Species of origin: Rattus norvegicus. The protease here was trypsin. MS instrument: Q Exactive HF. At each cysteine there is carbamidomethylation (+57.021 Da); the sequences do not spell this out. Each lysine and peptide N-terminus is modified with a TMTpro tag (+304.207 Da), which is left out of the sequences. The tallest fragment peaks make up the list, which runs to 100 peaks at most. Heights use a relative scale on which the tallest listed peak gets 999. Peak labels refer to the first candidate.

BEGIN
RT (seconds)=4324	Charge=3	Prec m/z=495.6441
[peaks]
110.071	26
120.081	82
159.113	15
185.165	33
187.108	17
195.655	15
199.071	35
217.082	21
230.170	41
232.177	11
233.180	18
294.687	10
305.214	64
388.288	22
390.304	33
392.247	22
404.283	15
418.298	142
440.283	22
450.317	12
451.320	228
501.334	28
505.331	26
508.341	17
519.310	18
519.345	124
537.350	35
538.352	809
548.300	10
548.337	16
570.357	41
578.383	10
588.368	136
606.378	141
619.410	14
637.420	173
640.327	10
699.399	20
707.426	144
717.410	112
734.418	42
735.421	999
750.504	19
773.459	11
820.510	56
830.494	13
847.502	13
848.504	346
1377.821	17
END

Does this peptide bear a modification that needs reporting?
No reportable modification.

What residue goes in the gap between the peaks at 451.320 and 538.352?
The difference is 87.032, which corresponds to serine (S), residue mass 87.032.

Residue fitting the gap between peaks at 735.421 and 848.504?
Delta = 113.083; match: leucine or isoleucine (L/I) (residue mass 113.084).

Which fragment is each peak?
y1 +K = 451.32; y2 +S = 538.35; y3 +V = 637.42; y4 +L = 750.50; b1 +I = 418.30; b2 +T = 519.35; b3 +S = 606.38; b4 +E = 735.42; b5 +L = 848.50; y3-H2O = 619.41; b2-H2O = 501.33; b3-H2O = 588.37; b4-H2O = 717.41; b5-H2O = 830.49; a1 = 390.30; a3 = 578.38; a4 = 707.43; a5 = 820.51; int. VS-CO = 159.11; int. VS = 187.11; int. SE-H2O = 199.07; int. SE = 217.08; tag ion = 305.21

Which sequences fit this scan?
#1 ITSELVSK (near certain, 99%)

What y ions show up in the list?
y1, y2, y3 and y4.

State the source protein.
Cytoskeleton-associated protein 5 (Ckap5, A0A8I6ALB1), residues 861 to 868.